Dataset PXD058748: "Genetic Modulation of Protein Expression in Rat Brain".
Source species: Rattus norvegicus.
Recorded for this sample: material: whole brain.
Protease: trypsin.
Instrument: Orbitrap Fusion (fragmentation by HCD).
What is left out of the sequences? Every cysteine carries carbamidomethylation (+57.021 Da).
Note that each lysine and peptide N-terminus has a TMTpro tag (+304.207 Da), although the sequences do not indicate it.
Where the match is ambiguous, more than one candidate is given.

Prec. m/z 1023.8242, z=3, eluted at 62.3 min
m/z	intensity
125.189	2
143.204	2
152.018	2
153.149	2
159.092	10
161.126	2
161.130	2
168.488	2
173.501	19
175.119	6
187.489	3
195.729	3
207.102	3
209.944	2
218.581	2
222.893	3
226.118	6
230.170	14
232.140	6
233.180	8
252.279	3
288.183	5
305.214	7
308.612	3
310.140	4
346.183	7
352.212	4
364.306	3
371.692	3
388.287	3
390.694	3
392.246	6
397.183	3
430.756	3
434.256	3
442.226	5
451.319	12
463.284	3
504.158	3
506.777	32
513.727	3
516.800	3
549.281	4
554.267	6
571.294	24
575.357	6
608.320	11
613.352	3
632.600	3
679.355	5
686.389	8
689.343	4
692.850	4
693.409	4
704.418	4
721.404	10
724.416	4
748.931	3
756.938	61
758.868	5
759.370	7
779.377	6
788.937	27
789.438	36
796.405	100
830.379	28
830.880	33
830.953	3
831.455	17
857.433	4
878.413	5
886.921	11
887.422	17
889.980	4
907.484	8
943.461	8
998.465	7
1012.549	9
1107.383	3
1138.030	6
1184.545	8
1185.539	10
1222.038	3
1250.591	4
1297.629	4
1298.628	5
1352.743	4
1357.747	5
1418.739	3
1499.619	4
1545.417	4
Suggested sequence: NRQPPDSGPMCDLLWSDPQPQNGR
Reliability: 99%
Runners-up: -
Mass error: -0.3 ppm
Precursor neutral mass: 3068.451 Da
Annotation:
- 796.41: y7+
- 830.88: b12++ isotope
- 506.78: b6++
- 830.38: b12++
- 571.29: y5+
- 887.42: b13++ isotope
- 886.92: b13++
- 159.09: imm. W
- 1185.54: y10+ isotope
- 1012.55: b6+
- 943.46: b14++
- 686.39: b3-NH3+
- 1184.55: y10+
- 305.21: intact tag
- 998.47: y9+
- 346.18: y3+
- 175.12: y1+
- 554.27: y5-NH3+
- 575.36: b2+
- 232.14: y2+
- 779.38: y7-NH3+
- 288.18: b2++
- 878.41: b13-NH3++
- 1298.63: y11+ isotope
- 310.14: int PPD
- 352.21: b3++
- 1297.63: y11+
- 692.85: b10++
- 504.16: int PMCD
- 397.18: int PQNG